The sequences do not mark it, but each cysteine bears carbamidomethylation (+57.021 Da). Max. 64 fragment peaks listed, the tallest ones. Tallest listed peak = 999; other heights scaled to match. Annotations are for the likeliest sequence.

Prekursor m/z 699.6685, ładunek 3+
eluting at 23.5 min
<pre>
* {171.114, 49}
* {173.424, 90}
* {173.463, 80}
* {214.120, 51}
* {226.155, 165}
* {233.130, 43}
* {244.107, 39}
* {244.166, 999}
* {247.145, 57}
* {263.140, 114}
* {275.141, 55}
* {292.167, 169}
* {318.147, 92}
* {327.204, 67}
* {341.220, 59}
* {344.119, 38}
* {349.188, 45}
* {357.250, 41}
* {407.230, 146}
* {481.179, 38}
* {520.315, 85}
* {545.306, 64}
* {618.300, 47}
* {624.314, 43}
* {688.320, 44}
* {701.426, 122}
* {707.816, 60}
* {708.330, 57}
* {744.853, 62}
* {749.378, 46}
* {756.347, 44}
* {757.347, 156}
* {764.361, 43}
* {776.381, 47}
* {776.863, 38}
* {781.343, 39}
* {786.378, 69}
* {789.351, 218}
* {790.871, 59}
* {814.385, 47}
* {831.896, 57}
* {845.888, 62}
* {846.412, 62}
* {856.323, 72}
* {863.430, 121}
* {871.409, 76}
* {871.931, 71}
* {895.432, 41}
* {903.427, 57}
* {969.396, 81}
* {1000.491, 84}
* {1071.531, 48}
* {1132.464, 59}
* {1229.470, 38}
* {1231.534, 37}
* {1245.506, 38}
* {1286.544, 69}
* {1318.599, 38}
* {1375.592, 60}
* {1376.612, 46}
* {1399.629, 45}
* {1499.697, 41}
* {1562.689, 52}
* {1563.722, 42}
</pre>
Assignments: 244.166 -> y2 +PK, 407.230 -> y3 +Y, 520.315 -> y4 +I, 749.378 -> y6 +ND, 863.430 -> y7 +N, 1000.491 -> y8 +H, 1071.531 -> y9 +A, 1318.599 -> y11 +SC, 1375.592 -> y12 +G, 688.320 -> y12++, 744.853 -> y13++ +L, 903.427 -> y16++ +GLM(ox), 292.167 -> b2 +YK, 349.188 -> b3 +G, 789.351 -> b14++, 845.888 -> b15++ +I, 226.155 -> y2-H2O, 846.412 -> y7-NH3, 275.141 -> b2-NH3, 171.114 -> int. GL, 318.147 -> int. GLM(ox), 344.119 -> int. NND, 481.179 -> int. HNND
Interpretation: YKGLM(ox)LGSCAHNNDIYPK
Certainty: confident, 99%
Formula: C91H141N25O28S2
Calculated monoisotopic mass: 2095.9819 Da
Backbone bonds with an ion: 12 of 17
From protein: Metallo-beta-lactamase domain protein (fprA, D5RFV7)
Residues: 305-322
Neutral mass: 2095.984 Da

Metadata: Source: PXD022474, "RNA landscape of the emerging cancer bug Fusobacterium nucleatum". Derived from Fusobacterium nucleatum subsp. nucleatum ATCC 23726. Experimental condition: strain: ATCC 23726. enzyme=trypsin. Setup: Orbitrap Fusion, HCD.